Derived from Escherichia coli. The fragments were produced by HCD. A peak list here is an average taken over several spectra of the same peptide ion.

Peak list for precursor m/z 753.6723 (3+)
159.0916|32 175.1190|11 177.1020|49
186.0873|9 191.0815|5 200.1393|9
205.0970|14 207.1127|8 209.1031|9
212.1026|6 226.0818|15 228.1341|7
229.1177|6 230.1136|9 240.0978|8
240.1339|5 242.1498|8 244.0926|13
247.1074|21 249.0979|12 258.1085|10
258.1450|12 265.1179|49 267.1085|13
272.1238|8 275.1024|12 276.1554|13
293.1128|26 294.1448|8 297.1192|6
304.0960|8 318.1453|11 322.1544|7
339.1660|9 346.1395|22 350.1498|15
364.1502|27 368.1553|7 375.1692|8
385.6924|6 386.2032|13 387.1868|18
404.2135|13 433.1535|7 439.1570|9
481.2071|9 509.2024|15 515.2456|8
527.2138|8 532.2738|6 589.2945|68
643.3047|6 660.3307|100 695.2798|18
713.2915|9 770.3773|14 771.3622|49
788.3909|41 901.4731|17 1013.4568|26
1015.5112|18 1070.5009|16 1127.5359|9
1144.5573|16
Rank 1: EYAYWMDGVENLQAGQQEK [99%]
Modifications: none | Calculated monoisotopic mass: 2257.9950 Da | Backbone bonds with an ion: 13 of 18 | From protein: Periplasmic trehalase (treA, P13482) | Organism: Escherichia coli
Labelled peaks: 159.0916 -> immonium W, 186.0873 -> int(GQ), 200.1393 -> int(NL-CO), 226.0818 -> int(EN-H2O), 228.1341 -> int(NL), 229.1177 -> int(VE), 230.1136 -> int(QE-CO), 240.0978 -> int(QE-H2O), 242.1498 -> int(LQ), 244.0926 -> int(EN), 258.1085 -> int(QE), 258.1450 -> y2-H2O, 265.1179 -> a2, 272.1238 -> int(DGV), 275.1024 -> b2-H2O, 276.1554 -> y2, 293.1128 -> b2, 304.0960 -> int(MDG), 322.1544 -> y6-NH3²⁺, 346.1395 -> b3-H2O, 350.1498 -> int(YW), 364.1502 -> b3, 385.6924 -> y7-H2O²⁺, 386.2032 -> y3-H2O, 387.1868 -> y3-NH3, 404.2135 -> y3, 433.1535 -> int(WMD), 509.2024 -> b4-H2O, 515.2456 -> y4-NH3, 527.2138 -> b4, 532.2738 -> y4, 589.2945 -> y5, 643.3047 -> y6-NH3, 660.3307 -> y6, 695.2798 -> b5-H2O, 713.2915 -> b5, 770.3773 -> y7-H2O, 771.3622 -> y7-NH3, 788.3909 -> y7, 901.4731 -> y8, 1015.5112 -> y9, 1127.5359 -> y10-NH3, 1144.5573 -> y10